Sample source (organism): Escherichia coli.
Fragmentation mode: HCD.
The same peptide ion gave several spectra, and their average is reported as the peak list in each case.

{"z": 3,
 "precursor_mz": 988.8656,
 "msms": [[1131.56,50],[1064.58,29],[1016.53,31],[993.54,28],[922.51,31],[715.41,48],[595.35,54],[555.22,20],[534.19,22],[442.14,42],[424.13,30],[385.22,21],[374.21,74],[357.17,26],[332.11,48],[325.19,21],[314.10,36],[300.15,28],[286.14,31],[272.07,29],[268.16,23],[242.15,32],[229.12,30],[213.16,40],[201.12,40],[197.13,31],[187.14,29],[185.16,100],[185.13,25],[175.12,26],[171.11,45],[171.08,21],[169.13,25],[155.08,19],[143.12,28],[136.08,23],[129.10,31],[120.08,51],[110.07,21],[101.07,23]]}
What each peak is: [(385.22, "y3 +THK"), (595.35, "y5 +PL"), (922.51, "y9"), (993.54, "y10 +A"), (1064.58, "y11 +A"), (129.10, "y1-H2O"), (272.07, "b2-NH3"), (101.07, "a1"), (110.07, "imm H")]
Matches:
- QC[Carbamidomethyl]STLINTIELATLGATLAAGGVNPLTHK - weak, 45%
- QC[Carbamidomethyl]STLLNTIELATLGATLAAGGVNPLTHK - very weak, 15%